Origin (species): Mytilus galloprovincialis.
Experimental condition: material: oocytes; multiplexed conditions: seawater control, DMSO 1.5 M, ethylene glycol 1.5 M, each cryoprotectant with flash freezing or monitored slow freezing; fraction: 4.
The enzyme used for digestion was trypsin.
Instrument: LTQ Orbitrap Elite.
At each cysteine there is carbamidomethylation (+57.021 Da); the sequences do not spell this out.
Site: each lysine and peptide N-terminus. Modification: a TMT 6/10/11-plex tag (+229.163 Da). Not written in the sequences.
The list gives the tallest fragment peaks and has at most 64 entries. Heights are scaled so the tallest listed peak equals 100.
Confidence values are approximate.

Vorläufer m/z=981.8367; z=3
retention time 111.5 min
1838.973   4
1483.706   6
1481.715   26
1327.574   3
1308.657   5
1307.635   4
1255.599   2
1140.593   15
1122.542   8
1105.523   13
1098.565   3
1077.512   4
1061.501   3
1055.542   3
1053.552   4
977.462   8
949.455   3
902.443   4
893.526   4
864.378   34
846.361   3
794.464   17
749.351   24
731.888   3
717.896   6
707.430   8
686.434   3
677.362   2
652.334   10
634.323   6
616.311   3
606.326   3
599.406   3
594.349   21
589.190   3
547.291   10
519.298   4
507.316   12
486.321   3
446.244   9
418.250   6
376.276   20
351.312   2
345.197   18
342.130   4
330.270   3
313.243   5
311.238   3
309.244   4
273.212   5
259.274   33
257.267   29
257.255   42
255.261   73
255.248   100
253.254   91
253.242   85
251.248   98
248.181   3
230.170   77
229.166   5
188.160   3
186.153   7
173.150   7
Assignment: DTTSN(+0.98)DIQKPEDSCVSLSMK [very high]
Mods: deamidation on N5
Calculated mass: 2942.4821 Da
Explained intensity: 35%
Bonds covered: 16 of 19
From protein: VWFD domain-containing protein (MGAL_10B075027, A0A8B6DL53)
Measured neutral mass: 2942.488 Da
Order not shown by the fragments: P10-D12, S13-C14
Peak annotations: 230.170: intact tag; 864.378: b6; 1481.715: y11; 749.351: b5; 594.349: y3; 376.276: y1; 345.197: b1; 794.464: y5; 1140.593: y8; 1105.523: b8; 507.316: y2; 547.291: b3; 446.244: b2; 707.430: y4; 977.462: b7; 634.323: b4; 418.250: a2; 893.526: y6; 519.298: a3; 342.130: internal-PED; 1838.973: y12; 731.888: b9^2; 599.406: internal-IQK; 606.326: a4; 589.190: internal-PEDSC; 616.311: b4-18; 846.361: b6-18